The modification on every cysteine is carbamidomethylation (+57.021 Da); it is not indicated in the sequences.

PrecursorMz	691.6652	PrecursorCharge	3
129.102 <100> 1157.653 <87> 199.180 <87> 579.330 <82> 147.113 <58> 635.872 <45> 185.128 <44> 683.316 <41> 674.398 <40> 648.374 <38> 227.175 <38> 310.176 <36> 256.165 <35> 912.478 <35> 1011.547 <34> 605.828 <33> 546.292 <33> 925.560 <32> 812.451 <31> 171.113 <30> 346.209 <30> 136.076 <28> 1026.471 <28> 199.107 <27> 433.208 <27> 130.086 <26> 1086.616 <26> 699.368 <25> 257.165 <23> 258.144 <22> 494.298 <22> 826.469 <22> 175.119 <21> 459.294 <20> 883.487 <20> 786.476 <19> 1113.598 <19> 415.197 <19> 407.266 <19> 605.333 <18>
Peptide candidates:
* EAIKHIGYDDSSKGFDYK (low, 60%)
Matched peaks: 147.11 y1; 310.18 y2; 579.33 b5; 912.48 b8; 129.10 y1-18; 130.09 y1-17; 674.40 b6-18; 136.08 imm(Y)
Apparently also in the isolation window: IIAGDKEVVIAQK, charge 2, m/z 692.41; its peaks: 227.18 b2; 346.21 y3; 459.29 y4; 786.48 y7; 826.47 b8; 1086.62 y10; 1157.65 y11

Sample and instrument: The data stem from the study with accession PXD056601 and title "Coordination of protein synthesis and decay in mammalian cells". Sample organism: Mus musculus. Digestion protease: trypsin. Run on Orbitrap Exploris 480, fragmented with HCD.